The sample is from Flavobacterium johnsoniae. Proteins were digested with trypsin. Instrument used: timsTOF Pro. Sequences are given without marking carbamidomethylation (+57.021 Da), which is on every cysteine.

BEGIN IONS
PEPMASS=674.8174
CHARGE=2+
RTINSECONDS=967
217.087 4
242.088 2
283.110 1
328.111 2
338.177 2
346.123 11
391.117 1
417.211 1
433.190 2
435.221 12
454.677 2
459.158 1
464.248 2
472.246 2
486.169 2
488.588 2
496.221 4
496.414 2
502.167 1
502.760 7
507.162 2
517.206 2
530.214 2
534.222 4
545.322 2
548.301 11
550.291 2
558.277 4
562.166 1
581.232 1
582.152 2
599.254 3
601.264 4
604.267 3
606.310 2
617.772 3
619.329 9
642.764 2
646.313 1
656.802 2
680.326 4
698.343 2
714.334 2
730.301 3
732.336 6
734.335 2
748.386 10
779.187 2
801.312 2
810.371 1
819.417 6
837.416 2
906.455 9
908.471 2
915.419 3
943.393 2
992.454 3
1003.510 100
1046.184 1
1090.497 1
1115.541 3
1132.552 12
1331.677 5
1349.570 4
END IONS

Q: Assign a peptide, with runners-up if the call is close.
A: SEEPSAEAISSNK (prob. 99%)

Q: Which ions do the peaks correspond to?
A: 1003.510 [y10], 1132.552 [y11], 435.221 [y4], 346.123 [b3], 548.301 [y5], 748.386 [y7], 619.329 [y6], 906.455 [y9], 819.417 [y8], 1115.541 [y11-NH3], 730.301 [b7], 801.312 [b8], 328.111 [b3-H2O], 530.214 [b5], 417.211 [y4-H2O]

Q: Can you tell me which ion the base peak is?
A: m/z 1003.510 represents y10, namely the last 10 residues (PSAEAISSNK), charge 1+.